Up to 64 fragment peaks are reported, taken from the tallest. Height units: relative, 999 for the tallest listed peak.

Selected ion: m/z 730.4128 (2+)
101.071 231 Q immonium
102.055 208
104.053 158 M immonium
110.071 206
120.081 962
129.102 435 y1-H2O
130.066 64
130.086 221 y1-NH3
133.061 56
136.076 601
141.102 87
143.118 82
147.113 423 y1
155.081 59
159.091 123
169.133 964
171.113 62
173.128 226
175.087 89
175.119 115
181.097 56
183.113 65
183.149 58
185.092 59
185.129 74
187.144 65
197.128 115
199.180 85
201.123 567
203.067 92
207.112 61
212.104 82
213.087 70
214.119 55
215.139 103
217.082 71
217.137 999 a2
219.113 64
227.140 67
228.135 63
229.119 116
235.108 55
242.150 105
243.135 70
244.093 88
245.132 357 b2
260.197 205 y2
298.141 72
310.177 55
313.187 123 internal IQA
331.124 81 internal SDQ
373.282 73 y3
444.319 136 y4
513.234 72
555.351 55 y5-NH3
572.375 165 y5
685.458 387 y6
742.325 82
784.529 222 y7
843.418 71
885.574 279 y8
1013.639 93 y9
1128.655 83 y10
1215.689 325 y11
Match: LMSDQTVIQALLK (confident)
Modifications: none | Molecular formula: C64H114N16O20S | Bonds covered: 11 of 12 | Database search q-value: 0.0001 | Protein's organism: Danio rerio | Observed mass: 1458.811 Da | Stretches of unproven order: L1-M2

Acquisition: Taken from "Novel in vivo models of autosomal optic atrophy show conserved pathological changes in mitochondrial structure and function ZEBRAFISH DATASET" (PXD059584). Organism: Danio rerio. Protease for the digest: trypsin. Mass spectrometer: Q Exactive. These are deconvoluted peaks, so an ion of higher charge, the precursor included, can appear at its 1+ m/z.